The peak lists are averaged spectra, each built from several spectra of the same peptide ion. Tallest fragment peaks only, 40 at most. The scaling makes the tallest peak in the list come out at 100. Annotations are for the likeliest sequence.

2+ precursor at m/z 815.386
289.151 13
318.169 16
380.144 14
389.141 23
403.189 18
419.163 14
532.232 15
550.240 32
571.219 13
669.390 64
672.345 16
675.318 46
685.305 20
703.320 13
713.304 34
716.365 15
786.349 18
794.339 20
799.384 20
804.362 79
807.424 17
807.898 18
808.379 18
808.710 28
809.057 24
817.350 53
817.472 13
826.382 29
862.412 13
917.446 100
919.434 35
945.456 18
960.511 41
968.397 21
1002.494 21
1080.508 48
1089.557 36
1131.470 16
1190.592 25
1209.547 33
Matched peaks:
318.169,y3
380.144,int(SYE)
403.189,b4-H2O
532.232,b5-H2O
550.240,b5
675.318,y6
685.305,a6
713.304,b6
786.349,y7-H2O
804.362,y7
808.379,b7-H2O
826.382,b7
917.446,y8
1080.508,y9
1209.547,y10
Peptide call: GLSYEYLEEDLGNK 90%
Modified residues: none
Share of listed intensity explained: 47%
Bonds covered: 6 of 13

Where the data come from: Organism: Zea mays. Fragmentation was done with CID.